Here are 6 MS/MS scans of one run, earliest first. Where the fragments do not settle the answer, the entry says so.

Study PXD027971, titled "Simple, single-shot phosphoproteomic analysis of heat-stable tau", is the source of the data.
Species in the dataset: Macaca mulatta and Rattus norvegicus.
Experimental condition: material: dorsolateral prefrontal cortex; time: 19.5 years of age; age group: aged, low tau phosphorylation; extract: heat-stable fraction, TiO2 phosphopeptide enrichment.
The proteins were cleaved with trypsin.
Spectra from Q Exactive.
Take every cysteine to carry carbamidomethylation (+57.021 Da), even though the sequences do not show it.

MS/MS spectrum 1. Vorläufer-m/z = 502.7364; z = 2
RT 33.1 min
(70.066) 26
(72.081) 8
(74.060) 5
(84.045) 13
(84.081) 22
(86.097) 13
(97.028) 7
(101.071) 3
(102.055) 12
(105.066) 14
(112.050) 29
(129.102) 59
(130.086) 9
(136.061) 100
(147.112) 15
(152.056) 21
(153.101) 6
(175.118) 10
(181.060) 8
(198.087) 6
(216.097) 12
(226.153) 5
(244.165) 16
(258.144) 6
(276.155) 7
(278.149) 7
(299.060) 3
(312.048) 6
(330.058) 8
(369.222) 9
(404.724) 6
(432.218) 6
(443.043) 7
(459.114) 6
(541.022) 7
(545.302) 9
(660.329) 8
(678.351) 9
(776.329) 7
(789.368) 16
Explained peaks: 789.368 is y6, 86.097 is Imm-L/I, 84.045 is Imm-E-18, 216.097 is b2, 102.055 is Imm-E, 175.118 is y1, 545.302 is y4, 660.329 is y5, 198.087 is b2-18, 432.218 is y3, 101.071 is Imm-Q
Candidates:
- SQEDLQER (0.90)
Precursor neutral mass: 1003.458 Da
Peptide ends: one end was not made by the enzyme

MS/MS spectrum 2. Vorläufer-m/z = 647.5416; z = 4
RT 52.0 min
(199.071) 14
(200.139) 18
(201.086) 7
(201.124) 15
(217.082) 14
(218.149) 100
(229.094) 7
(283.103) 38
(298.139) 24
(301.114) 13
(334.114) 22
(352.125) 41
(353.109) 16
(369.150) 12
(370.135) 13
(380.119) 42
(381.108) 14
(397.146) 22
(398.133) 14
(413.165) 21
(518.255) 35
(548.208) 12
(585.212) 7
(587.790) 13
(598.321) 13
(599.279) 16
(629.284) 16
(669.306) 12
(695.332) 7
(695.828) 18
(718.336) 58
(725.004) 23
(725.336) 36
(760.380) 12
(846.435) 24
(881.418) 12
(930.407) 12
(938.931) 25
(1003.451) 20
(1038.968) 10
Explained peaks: 218.149 is y2, 718.336 is y8, 283.103 is b3-18, 725.336 is y22(3+) 13C, 518.255 is y6, 846.435 is y9, 298.139 is internal-PAE, 725.004 is y22(3+), 397.146 is b4-18, 200.139 is y2-18, 695.828 is y14(2+), 629.284 is y7-18, 201.124 is y2-17, 398.133 is b4-17, 199.071 is internal-TD-18, 217.082 is internal-TD, 587.790 is y12(2+), 301.114 is b3, 881.418 is y18(2+), 229.094 is internal-NN, 201.086 is internal-AE
Candidates:
- EGNNPAENGDAKTDQ(deam)AQKAEGAGDAK (0.45)
- EGNNPAENGDAKTDQAQ(deam)KAEGAGDAK (0.30)
- EGNNPAEN(deam)GDAKTDQAQKAEGAGDAK (0.10)
The fragments leave the site open.
Precursor neutral mass: 2586.137 Da

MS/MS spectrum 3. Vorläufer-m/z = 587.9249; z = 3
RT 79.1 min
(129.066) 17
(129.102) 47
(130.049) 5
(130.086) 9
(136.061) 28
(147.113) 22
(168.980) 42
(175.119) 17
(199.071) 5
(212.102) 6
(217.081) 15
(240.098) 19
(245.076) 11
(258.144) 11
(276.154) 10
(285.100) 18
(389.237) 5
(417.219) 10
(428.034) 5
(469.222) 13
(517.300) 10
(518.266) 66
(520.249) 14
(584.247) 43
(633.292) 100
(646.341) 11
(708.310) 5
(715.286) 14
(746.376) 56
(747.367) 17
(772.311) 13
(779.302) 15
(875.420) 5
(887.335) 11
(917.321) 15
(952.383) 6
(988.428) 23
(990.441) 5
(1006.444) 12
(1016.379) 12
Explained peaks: 633.292 is y5, 518.266 is y4, 746.376 is y6, 584.247 is b5, 285.100 is b2, 175.119 is y1, 217.081 is internal-DT, 715.286 is b6, 520.249 is b5-64, 772.311 is b7, 469.222 is b4, 1016.379 is b9, 245.076 is internal-N(deam)E, 887.335 is b8, 417.219 is y3, 952.383 is b9-64, 199.071 is internal-DT-18, 875.420 is y7, 708.310 is b7-64, 990.441 is y8
Candidates:
- HM(ox)ALDMGN(deam)EIDTQNR (0.90)
- H(ox)MALDMGN(deam)EIDTQNR (0.10)
The fragments leave the site open.
Precursor neutral mass: 1760.753 Da

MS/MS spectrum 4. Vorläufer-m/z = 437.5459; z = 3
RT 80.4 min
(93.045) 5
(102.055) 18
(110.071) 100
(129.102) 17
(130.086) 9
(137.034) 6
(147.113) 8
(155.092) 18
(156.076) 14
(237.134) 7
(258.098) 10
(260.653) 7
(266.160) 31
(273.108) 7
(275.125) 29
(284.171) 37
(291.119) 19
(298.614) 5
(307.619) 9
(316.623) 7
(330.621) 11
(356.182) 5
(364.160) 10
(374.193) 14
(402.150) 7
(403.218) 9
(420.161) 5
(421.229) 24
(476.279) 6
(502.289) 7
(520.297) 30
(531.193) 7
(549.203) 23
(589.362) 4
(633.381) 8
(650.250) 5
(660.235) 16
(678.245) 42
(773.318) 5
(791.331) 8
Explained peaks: 110.071 is Imm-H, 678.245 is b5, 284.171 is y2, 266.160 is y2-18, 520.297 is y4, 275.125 is internal-HH, 421.229 is y3, 549.203 is b4, 291.119 is b2, 102.055 is Imm-E, 129.102 is y1-18, 660.235 is b5-18, 374.193 is internal-VHH, 330.621 is b5-18(2+), 130.086 is y1-17, 403.218 is y3-18, 147.113 is y1, 633.381 is y5, 791.331 is b6, 402.150 is b3-18, 531.193 is b4-18, 237.134 is internal-VH, 260.653 is y4(2+), 502.289 is y4-18, 273.108 is b2-18, 420.161 is b3, 650.250 is a5, 773.318 is b6-18
Candidates:
- H(ox)HEEEIVHHK (0.40)
- HH(ox)EEEIVHHK (0.35)
The fragments leave the site open.
Precursor neutral mass: 1309.616 Da

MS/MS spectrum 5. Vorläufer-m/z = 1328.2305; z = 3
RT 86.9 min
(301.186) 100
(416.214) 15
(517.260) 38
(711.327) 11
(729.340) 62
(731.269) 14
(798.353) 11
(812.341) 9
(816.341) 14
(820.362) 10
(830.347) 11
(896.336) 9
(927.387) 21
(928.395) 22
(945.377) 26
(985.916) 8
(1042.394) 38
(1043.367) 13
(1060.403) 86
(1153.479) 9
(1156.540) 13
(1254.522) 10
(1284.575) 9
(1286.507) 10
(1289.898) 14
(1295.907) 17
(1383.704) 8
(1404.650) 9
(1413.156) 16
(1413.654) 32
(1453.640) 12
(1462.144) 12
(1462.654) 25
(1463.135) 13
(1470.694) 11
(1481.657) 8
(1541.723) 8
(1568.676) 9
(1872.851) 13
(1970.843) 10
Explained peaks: 301.186 is y3, 1060.403 is b10, 729.340 is y7, 517.260 is y5, 1042.394 is b10-18, 1413.654 is y28-98(2+) 13C, 945.377 is b9, 1462.654 is y28(2+) 13C, 928.395 is y18(2+), 1413.156 is y28-98(2+), 416.214 is y4, 1156.540 is y11-18, 1043.367 is b10-17, 1872.851 is y19-98, 1462.144 is y28(2+), 1453.640 is y28-17(2+), 1470.694 is y15-98, 798.353 is y8-18, 711.327 is y7-18, 830.347 is b8, 820.362 is y16(2+), 1286.507 is b12, 1568.676 is y15, 812.341 is b8-18, 1541.723 is y16-98, 985.916 is y19(2+)
Candidates:
- EDEKGGDVDDPENQNSALVDTDAS(ph)GGLTKESPDTN(deam)GPK (0.90)
Precursor neutral mass: 3981.670 Da

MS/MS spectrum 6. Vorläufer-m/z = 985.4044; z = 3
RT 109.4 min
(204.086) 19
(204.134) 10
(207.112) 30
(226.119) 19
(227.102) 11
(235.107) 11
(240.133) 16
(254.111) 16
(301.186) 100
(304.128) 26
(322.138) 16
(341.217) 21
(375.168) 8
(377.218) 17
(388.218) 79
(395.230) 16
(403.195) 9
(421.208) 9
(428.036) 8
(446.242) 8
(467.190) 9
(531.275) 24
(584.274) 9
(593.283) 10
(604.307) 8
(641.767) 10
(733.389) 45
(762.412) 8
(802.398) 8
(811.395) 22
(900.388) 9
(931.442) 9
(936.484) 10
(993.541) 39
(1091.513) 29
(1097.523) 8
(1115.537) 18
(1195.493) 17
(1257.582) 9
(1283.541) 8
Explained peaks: 301.186 is y3, 388.218 is y4, 733.389 is y7, 207.112 is a2, 304.128 is b3-18, 1115.537 is y11-98, 1195.493 is y11-18, 322.138 is b3, 395.230 is internal-SPPL, 235.107 is b2, 204.134 is y2, 641.767 is y12-98(2+), 931.442 is y9-98, 421.208 is internal-SYVA, 584.274 is b5, 900.388 is y8, 467.190 is b4-18, 802.398 is y8-98
Candidates:
- AYSYVASS(ph)SPPLSPSS(ph)PSES(ph)PTFSPGK (0.25)
- AYSYVASSSPPLSPS(ph)S(ph)PSES(ph)PTFSPGK (0.15)
- AYSYVASSSPPLS(ph)PS(ph)SPSES(ph)PTFSPGK (0.10)
- AYSYVASSS(ph)PPLSPS(ph)SPSES(ph)PTFSPGK (0.10)
The fragments leave the site open.
Precursor neutral mass: 2953.191 Da